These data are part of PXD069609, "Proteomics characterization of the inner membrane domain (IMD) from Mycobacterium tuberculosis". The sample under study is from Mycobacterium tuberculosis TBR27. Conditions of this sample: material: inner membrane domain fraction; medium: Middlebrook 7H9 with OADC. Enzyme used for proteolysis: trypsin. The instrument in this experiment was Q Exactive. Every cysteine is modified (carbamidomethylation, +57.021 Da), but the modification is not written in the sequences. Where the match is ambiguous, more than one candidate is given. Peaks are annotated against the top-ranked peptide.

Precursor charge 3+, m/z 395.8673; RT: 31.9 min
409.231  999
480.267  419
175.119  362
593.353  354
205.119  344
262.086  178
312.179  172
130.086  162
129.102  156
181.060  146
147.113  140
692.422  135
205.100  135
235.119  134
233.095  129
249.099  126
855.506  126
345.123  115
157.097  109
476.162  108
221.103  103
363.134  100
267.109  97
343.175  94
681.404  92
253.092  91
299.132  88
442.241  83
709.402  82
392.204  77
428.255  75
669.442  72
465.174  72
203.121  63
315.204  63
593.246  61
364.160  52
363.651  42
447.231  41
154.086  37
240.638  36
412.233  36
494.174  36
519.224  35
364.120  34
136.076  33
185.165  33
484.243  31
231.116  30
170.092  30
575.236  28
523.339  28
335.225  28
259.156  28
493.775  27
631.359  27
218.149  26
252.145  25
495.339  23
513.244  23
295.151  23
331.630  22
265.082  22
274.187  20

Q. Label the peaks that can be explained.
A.
ion	m/z
y_3	409.231
y_4	480.267
y_1	175.119
y_5	593.353
y_3²⁺	205.119
b_2	262.086
y_2	312.179
y_6	692.422
TM-CO internal	205.100
PH internal	235.119
TM internal	233.095
b_3-H2O	345.123
b_4-H2O	476.162
b_3	363.134
b_3-CH4SO	299.132
y_3-NH3	392.204
MV-CO internal	203.121
b_5	593.246
y_4²⁺	240.638
y_7²⁺	412.233
b_4	494.174
MV internal	231.116
b_5-H2O	575.236
y_2-NH3	295.151

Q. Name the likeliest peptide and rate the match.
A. NM(+15.99)TMVLAPHR
Confidence: 99%
Close rivals: none close

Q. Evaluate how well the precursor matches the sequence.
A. The deviation from the calculated m/z of 395.8671 is +0.5 ppm.

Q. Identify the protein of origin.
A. Translation initiation factor IF-3 (infC, P9WKJ9), residues 160 to 169.

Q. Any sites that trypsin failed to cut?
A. Count: 0.

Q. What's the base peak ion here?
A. The ion y_3 accounts for m/z 409.231: the last 3 residues (PHR), charge 1+.